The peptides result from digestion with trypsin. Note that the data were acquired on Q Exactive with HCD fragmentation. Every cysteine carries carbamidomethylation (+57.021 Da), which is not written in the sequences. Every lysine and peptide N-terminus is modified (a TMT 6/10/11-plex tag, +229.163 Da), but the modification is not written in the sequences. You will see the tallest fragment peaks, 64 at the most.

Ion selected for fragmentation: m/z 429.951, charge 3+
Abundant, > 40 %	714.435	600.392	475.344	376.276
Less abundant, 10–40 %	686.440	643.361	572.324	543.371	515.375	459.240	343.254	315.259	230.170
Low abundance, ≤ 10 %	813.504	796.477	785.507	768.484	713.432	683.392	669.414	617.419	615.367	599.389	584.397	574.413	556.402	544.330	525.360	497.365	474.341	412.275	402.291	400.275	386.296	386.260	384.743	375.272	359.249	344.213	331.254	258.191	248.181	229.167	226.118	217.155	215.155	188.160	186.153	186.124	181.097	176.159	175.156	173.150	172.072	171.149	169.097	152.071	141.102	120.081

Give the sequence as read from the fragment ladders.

The neutral mass is 1286.831 Da for the 3+ precursor at m/z 429.951.

Start at 19.018 (water plus a proton) and follow the y series from the C-terminus:
y1 376.276: +357.258 = K(+229.16)
y2 475.344: +99.068 = V
y3 574.413: +99.069 = V
Last y ion to whole peptide (MH+): 713.43 = a gap, left open

From a start of one proton (1.007), the b ions read from the N-terminal end:
b1 343.254: +342.247 = L/I with the terminal +229.16
b3 543.371: +200.117 = a gap that could be L/I + S, or T + V
b4 600.392: +57.021 = G
b5 714.435: +114.043 = N
b6 813.504: +99.069 = V
MH+ - H2O - last b ion: 456.32 = a gap that could be K(+229.16) + V

Result: L[200.117 Da]GNVVK, incomplete where a mass is shown. Read L as L or I.

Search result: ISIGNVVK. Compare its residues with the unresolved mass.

SI weighs 200.116, for the gap of 200.117.
Calculated mass 1286.833 Da; observed 1286.831 Da.

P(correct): 99%
Fragment assignments:
| m/z | ion |
|---|---|
| 172.072 | internal GN |
| 230.170 | intact tag |
| 315.259 | a1 |
| 343.254 | b1 |
| 359.249 | y1-NH3 |
| 376.276 | y1 |
| 402.291 | a2 |
| 412.275 | b2-H2O |
| 475.344 | y2 |
| 515.375 | a3 |
| 525.360 | b3-H2O |
| 543.371 | b3 |
| 556.402 | y3-H2O |
| 574.413 | y3 |
| 600.392 | b4 |
| 686.440 | a5 |
| 714.435 | b5 |
| 785.507 | a6 |
| 796.477 | b6-NH3 |
| 813.504 | b6 |